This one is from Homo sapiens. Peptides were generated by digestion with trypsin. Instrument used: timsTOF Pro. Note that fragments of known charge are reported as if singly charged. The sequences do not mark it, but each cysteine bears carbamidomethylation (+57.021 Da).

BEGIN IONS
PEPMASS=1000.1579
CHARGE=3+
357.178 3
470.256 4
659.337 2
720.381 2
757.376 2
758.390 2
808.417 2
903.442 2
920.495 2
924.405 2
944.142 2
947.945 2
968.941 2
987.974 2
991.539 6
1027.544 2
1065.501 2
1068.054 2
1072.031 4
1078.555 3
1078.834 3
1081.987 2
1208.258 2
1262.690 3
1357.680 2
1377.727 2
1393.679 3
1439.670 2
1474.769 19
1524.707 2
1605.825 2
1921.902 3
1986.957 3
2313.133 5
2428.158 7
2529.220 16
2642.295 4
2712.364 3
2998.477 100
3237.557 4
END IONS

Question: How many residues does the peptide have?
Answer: Residues: 29.

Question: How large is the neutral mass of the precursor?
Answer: Take the m/z, subtract 1.00728, multiply what remains by 3, and you get 2997.452 Da.

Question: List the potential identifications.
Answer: VADALTN(+0.98)AVAHVDDMPN(+0.98)ALSALSDLHAHK (98%)

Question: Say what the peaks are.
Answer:
m/z 357.178: b4
m/z 470.256: b5
m/z 720.381: y6
m/z 757.376: b8
m/z 920.495: y8
m/z 991.539: y9
m/z 1072.031: y20++
m/z 1078.555: y10
m/z 1262.690: y12
m/z 1377.727: y13
m/z 1393.679: b14
m/z 1474.769: y14
m/z 1524.707: b15
m/z 1605.825: y15
m/z 2313.133: y22
m/z 2428.158: y23
m/z 2529.220: y24
m/z 2642.295: y25
m/z 2998.477: p

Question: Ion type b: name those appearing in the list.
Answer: b4, b5, b8, b14 and b15.

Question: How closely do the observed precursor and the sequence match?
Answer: A theoretical m/z of 1000.1573 puts the error at +0.6 ppm.

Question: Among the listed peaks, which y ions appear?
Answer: y6, y8, y9, y10, y12, y13, y14, y15, y20, y22, y23, y24 and y25.